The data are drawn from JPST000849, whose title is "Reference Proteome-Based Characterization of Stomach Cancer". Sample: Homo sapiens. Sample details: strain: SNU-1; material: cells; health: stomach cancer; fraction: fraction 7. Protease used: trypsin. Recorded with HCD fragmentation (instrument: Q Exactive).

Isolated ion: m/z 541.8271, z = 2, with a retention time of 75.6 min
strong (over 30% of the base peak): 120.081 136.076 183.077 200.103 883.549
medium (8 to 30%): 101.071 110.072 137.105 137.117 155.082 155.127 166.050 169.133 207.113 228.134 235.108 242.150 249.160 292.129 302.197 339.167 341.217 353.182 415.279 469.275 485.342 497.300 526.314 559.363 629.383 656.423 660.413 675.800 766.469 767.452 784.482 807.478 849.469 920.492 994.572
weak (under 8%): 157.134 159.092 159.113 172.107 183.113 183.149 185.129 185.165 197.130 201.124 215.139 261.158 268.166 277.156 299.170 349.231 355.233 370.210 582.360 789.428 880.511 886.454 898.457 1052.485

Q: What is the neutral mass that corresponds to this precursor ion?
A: 1081.640 Da, which is the difference m/z − 1.00728 multiplied by 2.

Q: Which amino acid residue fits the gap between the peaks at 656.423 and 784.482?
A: The spacing of 128.059 matches glutamine (Q), whose residue mass is 128.059.

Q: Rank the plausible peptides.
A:
  AQVQLQLFK[+8.0142], 0.99

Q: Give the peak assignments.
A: imm. Q = 101.071; imm. F = 120.081; y1-H2O = 137.117; y1 = 155.127; a2 = 172.107; b2-NH3 = 183.077; b2 = 200.103; internal QV = 228.134; internal QL = 242.150; internal LF = 261.158; b3 = 299.170; y2 = 302.197; internal VQL = 341.217; internal LQL = 355.233; internal QLQ = 370.210; y3 = 415.279; internal QVQL = 469.275; y4-NH3 = 526.314; y5 = 656.423; y6-NH3 = 767.452; y6 = 784.482; y7 = 883.549

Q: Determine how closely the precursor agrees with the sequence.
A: Computed m/z 541.8260, giving +2.0 ppm error.

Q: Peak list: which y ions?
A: y1, y2, y3, y5, y6 and y7.

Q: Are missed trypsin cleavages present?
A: Missed sites: 0.

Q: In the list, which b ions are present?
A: b2 and b3.